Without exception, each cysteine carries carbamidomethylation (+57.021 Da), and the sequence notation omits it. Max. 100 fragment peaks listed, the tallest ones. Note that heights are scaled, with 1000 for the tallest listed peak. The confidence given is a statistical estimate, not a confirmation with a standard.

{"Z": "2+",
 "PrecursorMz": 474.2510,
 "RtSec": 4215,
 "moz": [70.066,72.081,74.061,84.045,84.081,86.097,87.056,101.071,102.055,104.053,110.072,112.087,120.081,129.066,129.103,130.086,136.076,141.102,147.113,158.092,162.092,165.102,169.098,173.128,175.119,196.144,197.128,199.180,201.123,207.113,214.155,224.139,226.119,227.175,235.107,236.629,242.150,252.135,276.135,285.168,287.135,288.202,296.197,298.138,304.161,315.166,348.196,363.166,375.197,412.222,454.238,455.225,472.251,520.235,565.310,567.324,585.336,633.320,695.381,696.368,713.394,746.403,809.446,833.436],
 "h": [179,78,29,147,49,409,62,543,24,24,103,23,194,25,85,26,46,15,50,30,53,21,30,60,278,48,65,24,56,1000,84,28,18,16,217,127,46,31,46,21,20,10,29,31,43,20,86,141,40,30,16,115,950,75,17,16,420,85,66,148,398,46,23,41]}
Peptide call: SFQLPAER
ID confidence: high
Theoretical neutral mass: 946.4872 Da | Mass error: +0.2 ppm | Share of listed intensity explained: 81% | Source protein: Nidogen-1 (Nid1, P10493) | Residues: 350-357
Explained peaks: 175.119 y1, 304.161 y2, 375.197 y3, 472.251 y4, 236.629 y4^2+, 585.336 y5, 713.394 y6, 235.107 b2, 363.166 b3, 158.092 y1-NH3, 287.135 y2-NH3, 454.238 y4-H2O, 455.225 y4-NH3, 567.324 y5-H2O, 695.381 y6-H2O, 696.368 y6-NH3, 348.196 y6-H2O^2+, 207.113 a2, 141.102 int PA-CO, 169.098 int PA, 214.155 int QL-CO, 242.150 int QL, 276.135 int FQ, 298.138 int PAE, 70.066 imm. P, 84.045 imm. E-H2O, 86.097 imm. L/I, 101.071 imm. Q, 102.055 imm. E, 112.087 imm. R-NH3, 120.081 imm. F

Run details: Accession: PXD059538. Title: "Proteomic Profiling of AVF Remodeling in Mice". Organism(s): Mus musculus. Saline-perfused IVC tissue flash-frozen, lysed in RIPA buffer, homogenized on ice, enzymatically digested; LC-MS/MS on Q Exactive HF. Sample conditions: material: inferior vena cava tissue; time: postoperative day 7. Digest: trypsin. Analysis was carried out on Q Exactive HF.